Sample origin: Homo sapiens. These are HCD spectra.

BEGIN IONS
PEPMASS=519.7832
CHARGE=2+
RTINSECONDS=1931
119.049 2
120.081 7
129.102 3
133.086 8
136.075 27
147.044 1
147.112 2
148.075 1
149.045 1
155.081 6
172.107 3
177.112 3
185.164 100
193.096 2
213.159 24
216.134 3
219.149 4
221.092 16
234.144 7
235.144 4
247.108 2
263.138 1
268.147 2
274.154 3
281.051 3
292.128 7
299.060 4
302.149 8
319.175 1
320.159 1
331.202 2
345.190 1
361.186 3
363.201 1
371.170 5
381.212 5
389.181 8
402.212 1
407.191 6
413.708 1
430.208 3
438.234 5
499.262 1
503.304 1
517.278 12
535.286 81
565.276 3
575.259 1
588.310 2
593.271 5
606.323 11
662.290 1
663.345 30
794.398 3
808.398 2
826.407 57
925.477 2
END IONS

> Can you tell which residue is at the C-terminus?
K, lysine.

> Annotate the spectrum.
147.112  y1+
234.144  y2+
381.212  y3+
438.234  y4+
535.286  y5+
268.147  y5++
606.323  y6+
663.345  y7+
826.407  y8+
413.708  y8++
925.477  y9+
213.159  b2+
129.102  y1-H2O+
216.134  y2-H2O+
363.201  y3-H2O+
517.278  y5-H2O+
588.310  y6-H2O+
808.398  y8-H2O+
185.164  a2+
155.081  internal PG
193.096  internal YG-CO
221.092  internal YG
235.144  internal VY-CO
263.138  internal VY
292.128  internal YGA
302.149  internal PGF
320.159  internal VYG
389.181  internal YGAP
120.081  F immonium
136.075  Y immonium

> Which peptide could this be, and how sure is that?
LVYGAPGFSK (almost certain, 99%)

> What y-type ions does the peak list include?
y1, y2, y3, y4, y5, y6, y7, y8 and y9.